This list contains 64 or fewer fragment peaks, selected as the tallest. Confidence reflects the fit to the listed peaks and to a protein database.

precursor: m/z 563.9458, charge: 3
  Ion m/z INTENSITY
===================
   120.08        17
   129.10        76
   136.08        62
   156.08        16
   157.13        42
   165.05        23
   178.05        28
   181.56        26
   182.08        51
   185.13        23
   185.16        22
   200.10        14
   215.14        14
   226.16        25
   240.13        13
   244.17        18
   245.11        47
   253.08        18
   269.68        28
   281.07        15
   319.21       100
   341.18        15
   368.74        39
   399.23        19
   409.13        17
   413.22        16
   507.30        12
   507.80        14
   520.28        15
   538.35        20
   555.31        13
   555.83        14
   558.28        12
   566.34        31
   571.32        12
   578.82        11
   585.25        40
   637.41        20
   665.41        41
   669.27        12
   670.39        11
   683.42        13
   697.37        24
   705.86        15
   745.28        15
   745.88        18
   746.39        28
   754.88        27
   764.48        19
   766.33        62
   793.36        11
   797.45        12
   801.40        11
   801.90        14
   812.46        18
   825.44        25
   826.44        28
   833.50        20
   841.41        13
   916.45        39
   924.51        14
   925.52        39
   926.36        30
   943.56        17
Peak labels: imm Y (136.08), y1 (182.08), int PKD (341.18), a5 (538.35), b5 (566.34), int PKDED (585.25), a6 (637.41), b6 (665.41), y5 (669.27), b12(2+) (697.37), b13-H2O(2+) (745.88), b13-H2O(2+) 13C (746.39), b13(2+) (754.88), b7 (764.48), y6 (766.33), b8 (924.51), y7 (926.36)
Likeliest peptide: [Gln->pyro-Glu]-QRKAVVVC[Carbamidomethyl]PKDEDY
Confidence: very high
Modified residues: cyclisation to pyroglutamate on the N-terminus and carbamidomethylation on C8
Elemental formula: C73H116N20O24S
Error: -2.1 ppm
Species: Homo sapiens

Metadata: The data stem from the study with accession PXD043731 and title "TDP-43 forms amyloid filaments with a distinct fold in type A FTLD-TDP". Sample from Homo sapiens. enzyme=chymotrypsin. Mass spectrometer Orbitrap Eclipse, fragmentation HCD.